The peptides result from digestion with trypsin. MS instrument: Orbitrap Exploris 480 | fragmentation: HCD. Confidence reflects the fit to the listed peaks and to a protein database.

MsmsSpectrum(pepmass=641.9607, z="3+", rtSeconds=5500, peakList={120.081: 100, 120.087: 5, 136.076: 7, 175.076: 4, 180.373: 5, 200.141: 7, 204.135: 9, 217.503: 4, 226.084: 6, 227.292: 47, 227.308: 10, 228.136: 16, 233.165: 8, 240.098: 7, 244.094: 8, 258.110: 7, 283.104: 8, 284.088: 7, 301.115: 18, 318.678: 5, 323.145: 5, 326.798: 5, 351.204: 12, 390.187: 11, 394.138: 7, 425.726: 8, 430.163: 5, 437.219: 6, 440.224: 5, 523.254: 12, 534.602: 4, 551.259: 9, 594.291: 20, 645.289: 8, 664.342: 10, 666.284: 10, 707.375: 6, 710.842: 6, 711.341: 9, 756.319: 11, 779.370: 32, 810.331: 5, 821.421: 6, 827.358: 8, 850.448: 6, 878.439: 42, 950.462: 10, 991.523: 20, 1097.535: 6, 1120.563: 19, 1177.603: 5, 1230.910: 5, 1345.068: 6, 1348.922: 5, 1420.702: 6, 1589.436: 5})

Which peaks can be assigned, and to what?
* 204.135 = y2
* 351.204 = y3
* 523.254 = y5
* 594.291 = y6
* 707.375 = y7
* 821.421 = y8
* 950.462 = y9
* 1097.535 = y10
* 756.319 = b7
* 827.358 = b8
* 810.331 = b8-NH3
* 244.094 = internal AGD
* 120.081 = Imm-F

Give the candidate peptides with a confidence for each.
1) SPEEANQAFENIAGDFGK	high